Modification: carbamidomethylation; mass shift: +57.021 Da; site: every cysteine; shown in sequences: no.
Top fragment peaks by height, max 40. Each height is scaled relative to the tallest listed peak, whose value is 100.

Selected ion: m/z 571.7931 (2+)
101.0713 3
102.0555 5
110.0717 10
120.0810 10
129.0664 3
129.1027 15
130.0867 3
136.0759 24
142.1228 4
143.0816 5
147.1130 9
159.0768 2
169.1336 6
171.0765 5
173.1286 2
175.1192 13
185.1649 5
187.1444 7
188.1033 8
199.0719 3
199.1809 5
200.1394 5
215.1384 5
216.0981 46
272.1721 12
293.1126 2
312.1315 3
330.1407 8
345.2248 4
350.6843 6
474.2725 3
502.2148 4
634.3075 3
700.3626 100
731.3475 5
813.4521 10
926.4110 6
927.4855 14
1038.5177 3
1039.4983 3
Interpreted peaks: 175.1192 [y1 +R], 345.2248 [y3 +LG], 474.2725 [y4 +E], 700.3626 [y6 +PE], 350.6843 [y6^2+], 813.4521 [y7 +I], 927.4855 [y8 +N], 216.0981 [b2 +NT], 330.1407 [b3 +N], 199.0719 [b2-NH3], 312.1315 [b3-H2O], 188.1033 [a2], 102.0555 [imm(E)]
Rank 1: NTNIPEELGR (confidence 99%)
Molecular formula: C47H79N15O18 | Precursor error: -1.0 ppm | Bonds covered: 6 of 9 | Measured neutral mass: 1141.572 Da

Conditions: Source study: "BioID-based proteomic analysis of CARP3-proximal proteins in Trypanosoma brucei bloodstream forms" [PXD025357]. Origin (species): Trypanosoma brucei. Recorded for this sample: material: cells; time: bloodstream form. Proteolytic enzyme: trypsin. MS instrument: Q Exactive. Multiply charged fragments may be listed at their singly charged m/z, since the data were charge-deconvoluted.